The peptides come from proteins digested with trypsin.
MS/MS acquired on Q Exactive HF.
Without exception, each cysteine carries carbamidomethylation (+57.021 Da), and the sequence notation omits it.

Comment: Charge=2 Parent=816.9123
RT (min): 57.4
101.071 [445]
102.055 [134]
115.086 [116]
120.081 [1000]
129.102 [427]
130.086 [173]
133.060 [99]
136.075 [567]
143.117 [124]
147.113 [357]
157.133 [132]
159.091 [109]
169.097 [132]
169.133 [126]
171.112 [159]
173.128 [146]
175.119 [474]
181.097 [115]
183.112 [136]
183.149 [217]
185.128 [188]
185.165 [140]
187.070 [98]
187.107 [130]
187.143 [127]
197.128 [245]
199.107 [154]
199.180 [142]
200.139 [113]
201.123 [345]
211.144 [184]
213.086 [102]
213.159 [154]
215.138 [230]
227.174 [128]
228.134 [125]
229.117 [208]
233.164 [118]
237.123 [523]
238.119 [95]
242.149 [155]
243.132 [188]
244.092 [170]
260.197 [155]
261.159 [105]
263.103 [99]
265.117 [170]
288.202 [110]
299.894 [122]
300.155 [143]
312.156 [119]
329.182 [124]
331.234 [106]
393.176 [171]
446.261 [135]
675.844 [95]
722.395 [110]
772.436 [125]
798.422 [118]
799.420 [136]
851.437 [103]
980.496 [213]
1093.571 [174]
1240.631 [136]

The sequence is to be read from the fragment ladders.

Taking the precursor at m/z 816.9123 with its charge of 2+, we get a neutral mass of 1631.810 Da.

Starting from water plus a proton (19.018), the y series reads from the C-terminus:
y1 147.113: +128.095 = K
y2 260.197: +113.084 = L/I
y3 331.234: +71.037 = A
y4 446.261: +115.027 = D
y6 722.395: +276.134 = a gap (could be L/I + Y, in either order)
y7 851.437: +129.042 = E
y8 980.496: +129.059 = possibly E
y9 1093.571: +113.075 = L/I
y10 1240.631: +147.060 = F
Final y -> MH+: 392.19 = an unread stretch

Take a proton (1.007) as the start and read the b series from the N-terminus:
b2 265.117: +264.110 = a gap (could be T + Y, in either order)
b3 393.176: +128.059 = Q

Reading, N- to C-terminus: {264.110}QFL{129.059}E{276.134}DALK (unresolved stretches are given as masses). Each L may be isoleucine.

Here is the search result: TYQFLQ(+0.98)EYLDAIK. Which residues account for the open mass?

TY weighs 264.111, for the gap of 264.110.
Q(+0.98) weighs 129.043, for the gap of 129.059.
YL weighs 276.147, for the gap of 276.134.
Peptide mass: 1631.808 Da (calculated).

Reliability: 99%
Fragment assignments: 101.071 is imm Q, 102.055 is imm E, 120.081 is imm F, 129.102 is y1-H2O, 130.086 is y1-NH3, 136.075 is imm Y, 147.113 is y1, 237.123 is a2, 260.197 is y2, 265.117 is b2, 300.155 is internal LDA, 331.234 is y3, 393.176 is b3, 446.261 is y4, 675.844 is y11-H2O 2+, 722.395 is y6, 851.437 is y7, 980.496 is y8, 1093.571 is y9, 1240.631 is y10